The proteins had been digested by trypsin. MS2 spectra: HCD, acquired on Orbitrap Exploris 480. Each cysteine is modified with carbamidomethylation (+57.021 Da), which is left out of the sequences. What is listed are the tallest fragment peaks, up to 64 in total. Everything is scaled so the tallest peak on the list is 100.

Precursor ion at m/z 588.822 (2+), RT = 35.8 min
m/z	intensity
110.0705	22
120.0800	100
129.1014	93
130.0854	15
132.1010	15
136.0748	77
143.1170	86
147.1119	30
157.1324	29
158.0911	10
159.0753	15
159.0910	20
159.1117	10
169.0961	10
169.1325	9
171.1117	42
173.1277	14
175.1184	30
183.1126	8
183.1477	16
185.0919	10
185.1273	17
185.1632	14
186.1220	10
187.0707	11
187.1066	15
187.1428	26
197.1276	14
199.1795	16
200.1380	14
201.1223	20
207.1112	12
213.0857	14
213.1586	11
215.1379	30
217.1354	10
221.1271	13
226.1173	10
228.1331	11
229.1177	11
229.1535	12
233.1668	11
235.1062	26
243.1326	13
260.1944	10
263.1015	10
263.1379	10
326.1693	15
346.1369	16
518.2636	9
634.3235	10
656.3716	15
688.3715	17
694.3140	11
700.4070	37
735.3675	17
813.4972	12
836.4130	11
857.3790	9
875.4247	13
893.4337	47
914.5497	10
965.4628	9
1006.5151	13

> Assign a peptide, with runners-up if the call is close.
{"GIIGTTMENLK": "confident"}

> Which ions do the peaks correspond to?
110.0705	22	unassigned
120.0800	100	unassigned
129.1014	93	y1-H2O
130.0854	15	y1-NH3
132.1010	15	unassigned
136.0748	77	unassigned
143.1170	86	a2
147.1119	30	y1
157.1324	29	unassigned
158.0911	10	unassigned
159.0753	15	unassigned
159.0910	20	unassigned
159.1117	10	unassigned
169.0961	10	unassigned
169.1325	9	unassigned
171.1117	42	b2
173.1277	14	unassigned
175.1184	30	unassigned
183.1126	8	unassigned
183.1477	16	unassigned
185.0919	10	unassigned
185.1273	17	unassigned
185.1632	14	unassigned
186.1220	10	unassigned
187.0707	11	unassigned
187.1066	15	unassigned
187.1428	26	unassigned
197.1276	14	unassigned
199.1795	16	unassigned
200.1380	14	unassigned
201.1223	20	unassigned
207.1112	12	unassigned
213.0857	14	unassigned
213.1586	11	unassigned
215.1379	30	unassigned
217.1354	10	unassigned
221.1271	13	unassigned
226.1173	10	unassigned
228.1331	11	unassigned
229.1177	11	unassigned
229.1535	12	unassigned
233.1668	11	unassigned
235.1062	26	unassigned
243.1326	13	unassigned
260.1944	10	y2
263.1015	10	unassigned
263.1379	10	unassigned
326.1693	15	unassigned
346.1369	16	unassigned
518.2636	9	unassigned
634.3235	10	y5
656.3716	15	unassigned
688.3715	17	unassigned
694.3140	11	unassigned
700.4070	37	unassigned
735.3675	17	y6
813.4972	12	unassigned
836.4130	11	y7
857.3790	9	unassigned
875.4247	13	y8-H2O
893.4337	47	y8
914.5497	10	unassigned
965.4628	9	unassigned
1006.5151	13	y9

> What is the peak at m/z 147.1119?
What appears at m/z 147.1119 is y1, namely the last residue (K), charge 1+.